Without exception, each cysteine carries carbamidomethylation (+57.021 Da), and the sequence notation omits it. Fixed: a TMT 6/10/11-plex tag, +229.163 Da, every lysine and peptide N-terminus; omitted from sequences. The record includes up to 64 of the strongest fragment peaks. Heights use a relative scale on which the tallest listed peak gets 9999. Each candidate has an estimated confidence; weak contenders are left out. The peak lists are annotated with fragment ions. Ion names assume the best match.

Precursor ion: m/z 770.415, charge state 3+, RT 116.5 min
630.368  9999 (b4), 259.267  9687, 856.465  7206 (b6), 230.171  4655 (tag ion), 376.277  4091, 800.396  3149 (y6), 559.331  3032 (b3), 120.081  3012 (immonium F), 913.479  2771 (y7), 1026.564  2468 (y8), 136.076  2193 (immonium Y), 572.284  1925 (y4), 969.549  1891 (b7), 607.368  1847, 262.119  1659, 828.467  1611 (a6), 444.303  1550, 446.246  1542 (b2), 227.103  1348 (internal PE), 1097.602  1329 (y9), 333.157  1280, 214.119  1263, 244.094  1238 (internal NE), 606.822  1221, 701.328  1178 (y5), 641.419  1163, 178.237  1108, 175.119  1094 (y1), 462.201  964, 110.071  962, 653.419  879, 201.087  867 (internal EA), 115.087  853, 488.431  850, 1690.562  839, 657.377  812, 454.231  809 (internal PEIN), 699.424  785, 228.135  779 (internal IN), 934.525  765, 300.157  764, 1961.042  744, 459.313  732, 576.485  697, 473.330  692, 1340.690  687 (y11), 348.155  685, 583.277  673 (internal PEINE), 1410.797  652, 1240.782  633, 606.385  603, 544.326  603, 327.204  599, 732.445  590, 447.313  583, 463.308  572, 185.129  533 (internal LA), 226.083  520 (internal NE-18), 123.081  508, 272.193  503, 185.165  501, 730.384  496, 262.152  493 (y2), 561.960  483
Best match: SELAPEINEALIVEFYSR, 99%
Modifications: only the fixed ones | Elemental formula: C102[13C]4H166N23[15N]O33 | Calculated monoisotopic mass: 2308.2154 Da | Backbone bonds with an ion: 13 of 17 | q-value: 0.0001 | Observed mass: 2308.223 Da

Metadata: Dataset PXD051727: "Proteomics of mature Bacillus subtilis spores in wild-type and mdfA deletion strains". The sample was prepared from Bacillus subtilis PY79. Sample conditions: strain: PY79; material: mature spores; extract: high pH reversed-phase peptide fraction; fraction: 3. Protease for the digest: trypsin. Instrument: Orbitrap Fusion.